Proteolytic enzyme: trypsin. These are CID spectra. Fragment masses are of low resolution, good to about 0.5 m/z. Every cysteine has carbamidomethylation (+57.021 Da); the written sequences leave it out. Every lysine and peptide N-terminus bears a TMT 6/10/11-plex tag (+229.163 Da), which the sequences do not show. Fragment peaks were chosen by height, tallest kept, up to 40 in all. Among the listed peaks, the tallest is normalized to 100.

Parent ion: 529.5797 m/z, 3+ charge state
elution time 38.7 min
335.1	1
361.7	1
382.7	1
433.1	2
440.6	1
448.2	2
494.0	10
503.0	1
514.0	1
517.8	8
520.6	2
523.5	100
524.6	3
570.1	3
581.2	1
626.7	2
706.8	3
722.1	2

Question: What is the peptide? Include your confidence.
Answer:
#1 DTNFGTNCICR 0.99

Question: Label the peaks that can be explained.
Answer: {"b6(2+)": 433.1, "b8(2+)": 570.1, "b10(2+)": 706.8, "p-H2O(3+)": 523.5}

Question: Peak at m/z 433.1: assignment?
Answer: The peak at m/z 433.1 belongs to b6(2+), i.e. the first 6 residues (DTNFGT), charge 2+.

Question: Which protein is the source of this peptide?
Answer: Protein BUD31 homolog (Bud31, Q6PGH1), residues 110 to 120.

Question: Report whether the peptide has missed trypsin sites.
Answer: No, none.